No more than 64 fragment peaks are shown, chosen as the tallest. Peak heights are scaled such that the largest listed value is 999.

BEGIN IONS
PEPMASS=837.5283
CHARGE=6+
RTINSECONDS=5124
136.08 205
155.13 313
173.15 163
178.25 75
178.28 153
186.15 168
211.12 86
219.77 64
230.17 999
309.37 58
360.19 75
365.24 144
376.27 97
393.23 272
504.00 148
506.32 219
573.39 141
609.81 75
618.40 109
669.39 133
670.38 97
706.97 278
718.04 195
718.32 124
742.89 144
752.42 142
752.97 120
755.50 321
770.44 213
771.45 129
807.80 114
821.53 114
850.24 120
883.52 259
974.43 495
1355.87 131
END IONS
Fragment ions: 136.08 = Y immonium; 230.17 = cleaved tag; 365.24 = a1; 376.27 = y1; 393.23 = b1; 504.00 = y10 3+; 506.32 = b2; 573.39 = y6 2+; 618.40 = y3; 669.39 = b3; 706.97 = y9 2+; 752.42 = b4-H2O; 755.50 = y10 2+; 770.44 = b4; 883.52 = b5
Candidate: [+229.1629]-YLYTLVITDK[+229.1629]EK[+229.1629]AEK[+229.1629]LK[+229.1629]QSLPPGLAVK[+229.1629]ELK[+229.1629]
Match confidence: 90%
Lower-ranked matches: none
Calculated monoisotopic mass: 5019.1147 Da; Bond coverage: 10 of 29; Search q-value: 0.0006; Measured neutral mass: 5019.126 Da

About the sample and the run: Species in the dataset: Homo sapiens and Rattus norvegicus. Proteins were subjected to digestion with Arg-C. Data were collected with HCD fragmentation on Orbitrap Fusion Lumos.